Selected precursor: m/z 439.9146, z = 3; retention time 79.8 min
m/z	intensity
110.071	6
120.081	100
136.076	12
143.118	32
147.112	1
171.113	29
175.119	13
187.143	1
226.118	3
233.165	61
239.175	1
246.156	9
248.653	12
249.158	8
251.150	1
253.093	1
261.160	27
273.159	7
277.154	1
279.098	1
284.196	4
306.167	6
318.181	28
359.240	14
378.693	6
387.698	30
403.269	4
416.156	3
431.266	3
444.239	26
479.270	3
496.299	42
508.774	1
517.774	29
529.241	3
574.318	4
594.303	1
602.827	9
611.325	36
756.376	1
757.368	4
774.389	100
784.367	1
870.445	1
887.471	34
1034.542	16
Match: LGLFIYDHLAR (90%); or LGLFLYDHLAR (5%)
Chemical formula: C63H96N16O15 | Theoretical neutral mass: 1316.7241 Da | Mass error: -1.6 ppm | Explained intensity: 98% | Stretches of unproven order: none
Peak labels, taking the likeliest candidate: 120.081 is F immonium, 774.389 is y6, 233.165 is int. LF-28, 496.299 is y4, 611.325 is y5, 887.471 is y7, 143.118 is a2, 387.698 is y6^2+, 517.774 is y8^2+, 171.113 is b2, 318.181 is int. GLF, 261.160 is int. LF, 444.239 is y7^2+, 1034.542 is y8, 359.240 is y3, 175.119 is y1, 248.653 is y4^2+, 136.076 is Y immonium, 602.827 is y10^2+, 246.156 is y2, 249.158 is int. IY-28, 306.167 is y5^2+, 110.071 is H immonium, 378.693 is y6-18^2+, 403.269 is a4, 284.196 is b3, 574.318 is y9^2+, 757.368 is y6-17, 529.241 is int. IYDH, 416.156 is int. YDH, 431.266 is b4, 479.270 is y4-17, 756.376 is y6-18, 277.154 is int. IY, 508.774 is y8-18^2+, 253.093 is int. DH, 870.445 is y7-17, 251.150 is int. HL, 279.098 is int. YD, 594.303 is y5-17

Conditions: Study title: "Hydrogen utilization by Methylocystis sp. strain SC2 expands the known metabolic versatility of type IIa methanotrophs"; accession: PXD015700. Biological source: Methylocystis hydrogenophila. Protein cleavage by trypsin. Instrument | Q Exactive.